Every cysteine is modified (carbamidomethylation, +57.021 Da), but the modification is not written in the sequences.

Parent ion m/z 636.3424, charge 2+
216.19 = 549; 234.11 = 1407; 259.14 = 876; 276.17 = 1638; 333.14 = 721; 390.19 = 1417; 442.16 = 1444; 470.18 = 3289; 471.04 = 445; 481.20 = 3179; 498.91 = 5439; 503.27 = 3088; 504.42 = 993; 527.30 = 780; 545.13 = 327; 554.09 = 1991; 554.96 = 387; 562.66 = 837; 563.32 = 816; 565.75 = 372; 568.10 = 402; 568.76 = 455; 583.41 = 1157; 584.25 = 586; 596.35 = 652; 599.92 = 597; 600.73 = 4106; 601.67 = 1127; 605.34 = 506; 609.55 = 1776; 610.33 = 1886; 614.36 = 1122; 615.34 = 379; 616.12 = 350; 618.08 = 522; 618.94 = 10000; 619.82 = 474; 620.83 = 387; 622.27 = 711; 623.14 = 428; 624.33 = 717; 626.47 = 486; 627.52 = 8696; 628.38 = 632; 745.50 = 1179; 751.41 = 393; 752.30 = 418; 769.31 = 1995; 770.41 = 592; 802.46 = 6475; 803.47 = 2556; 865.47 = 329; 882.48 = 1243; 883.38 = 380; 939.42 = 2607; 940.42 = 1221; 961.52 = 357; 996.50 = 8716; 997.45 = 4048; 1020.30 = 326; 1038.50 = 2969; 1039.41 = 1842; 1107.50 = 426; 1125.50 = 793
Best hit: FQGHGIELGVSK (99%)
Modifications: none | Mass error: +2.6 ppm | Explained intensity: 64% | Backbone bonds with an ion: 7 of 11 | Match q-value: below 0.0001 | Neutral mass: 1270.670 Da
Annotation:
234.11,y2
390.19,y4
503.27,y5
745.50,y7
802.46,y8
996.50,y10
498.91,y10++
276.17,b2
470.18,b4
527.30,b5
769.31,b7
882.48,b8
1038.50,b10
1125.50,b11
216.19,y2-H2O
614.36,y6-H2O
259.14,b2-NH3
622.27,b6-H2O
751.41,b7-H2O
752.30,b7-NH3
865.47,b8-NH3
442.16,a4
939.42,b9 or y9
627.52,precursor-H2O++
471.04,b4 isotope
504.42,y5 isotope
770.41,b7 isotope
803.47,y8 isotope
883.38,b8 isotope
997.45,y10 isotope
1039.41,b10 isotope

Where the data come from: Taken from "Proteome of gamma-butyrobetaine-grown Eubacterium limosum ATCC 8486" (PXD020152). Sampled organism(s): Eubacterium limosum. The sample: strain: ATCC 8486; genome: CP019962.1; material: cells; treatment: gamma-butyrobetaine as growth substrate; dose: 50 mM; medium: defined anaerobic low salt medium. Proteins were proteolysed with trypsin. The mass spectrometer was Orbitrap Fusion. Expect fragment mass errors of up to 0.5 m/z.